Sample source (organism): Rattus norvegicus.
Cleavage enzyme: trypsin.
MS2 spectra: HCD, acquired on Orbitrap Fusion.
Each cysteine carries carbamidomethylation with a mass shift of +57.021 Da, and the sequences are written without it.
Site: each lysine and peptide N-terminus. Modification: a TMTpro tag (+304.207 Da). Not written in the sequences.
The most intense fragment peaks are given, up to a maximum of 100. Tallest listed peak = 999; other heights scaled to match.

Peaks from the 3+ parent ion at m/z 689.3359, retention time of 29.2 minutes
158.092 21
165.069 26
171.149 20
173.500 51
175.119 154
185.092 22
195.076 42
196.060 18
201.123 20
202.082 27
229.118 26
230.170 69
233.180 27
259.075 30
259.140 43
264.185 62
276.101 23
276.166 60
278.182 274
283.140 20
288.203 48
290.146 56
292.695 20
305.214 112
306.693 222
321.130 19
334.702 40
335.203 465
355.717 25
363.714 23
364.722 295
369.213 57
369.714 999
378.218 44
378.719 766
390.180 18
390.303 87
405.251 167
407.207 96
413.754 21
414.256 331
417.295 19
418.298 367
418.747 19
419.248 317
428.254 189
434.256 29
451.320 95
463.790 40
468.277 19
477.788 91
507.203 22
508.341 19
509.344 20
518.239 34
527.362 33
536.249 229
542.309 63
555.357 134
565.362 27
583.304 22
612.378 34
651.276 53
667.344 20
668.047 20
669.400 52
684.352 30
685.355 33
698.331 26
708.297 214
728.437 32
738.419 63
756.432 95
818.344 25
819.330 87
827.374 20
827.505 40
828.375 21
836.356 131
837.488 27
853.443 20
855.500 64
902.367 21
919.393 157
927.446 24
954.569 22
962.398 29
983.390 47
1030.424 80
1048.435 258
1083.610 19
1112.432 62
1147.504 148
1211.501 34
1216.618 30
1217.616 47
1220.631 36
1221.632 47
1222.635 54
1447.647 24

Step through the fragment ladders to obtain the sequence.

Precursor m/z 689.3359, charge 3+, neutral mass 2064.986 Da.

Start at 19.018 (water plus a proton) and follow the y series from the C-terminus:
y1 175.119: +156.101 = R
y2 276.166: +101.047 = T
y3 407.207: +131.041 = M
y4 536.249: +129.042 = E
y5 651.276: +115.027 = D
y6 708.297: +57.021 = G
y7 836.356: +128.059 = Q
y8 983.390: +147.034 = M(+15.99)
y9 1112.432: +129.042 = E
y10 1211.501: +99.069 = V
End of the y ladder to MH+: 854.49 = an unassigned stretch

The b ladder begins at 1.007 (a proton) and is read from the N-terminus:
b1 418.298: +417.291 = L/I with the terminal +304.21
b2 555.357: +137.059 = H
b3 612.378: +57.021 = G
b4 669.400: +57.022 = G
b5 756.432: +87.032 = S
b6 855.500: +99.068 = V
b7 954.569: +99.069 = V
b8 1083.610: +129.041 = E

The peptide assignment is IHGGSVVEM[Oxidation]QGDEMTR, for which the calculated mass is 2064.989 Da. The mass differences alone cannot distinguish L from I.

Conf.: 99%
Peak identities: [(175.119, "y1"), (276.166, "y2"), (407.207, "y3"), (536.249, "y4"), (651.276, "y5"), (708.297, "y6"), (836.356, "y7"), (983.390, "y8"), (1112.432, "y9"), (1211.501, "y10"), (418.298, "b1"), (555.357, "b2"), (278.182, "b2++"), (612.378, "b3"), (306.693, "b3++"), (669.400, "b4"), (335.203, "b4++"), (756.432, "b5"), (378.719, "b5++"), (855.500, "b6"), (428.254, "b6++"), (954.569, "b7"), (477.788, "b7++"), (1083.610, "b8"), (542.309, "b8++"), (158.092, "y1-NH3"), (259.140, "y2-NH3"), (390.180, "y3-NH3"), (518.239, "y4-H2O"), (818.344, "y7-H2O"), (819.330, "y7-NH3"), (919.393, "y8-CH4SO"), (1048.435, "y9-CH4SO"), (1147.504, "y10-CH4SO"), (1447.647, "y14-CH4SO"), (738.419, "b5-H2O"), (369.714, "b5-H2O++"), (837.488, "b6-H2O"), (419.248, "b6-H2O++"), (390.303, "a1"), (527.362, "a2"), (728.437, "a5"), (827.505, "a6"), (201.123, "VE-CO internal"), (202.082, "GGS internal"), (229.118, "VE internal"), (276.101, "M[Oxidation]Q internal"), (305.214, "tag ion")]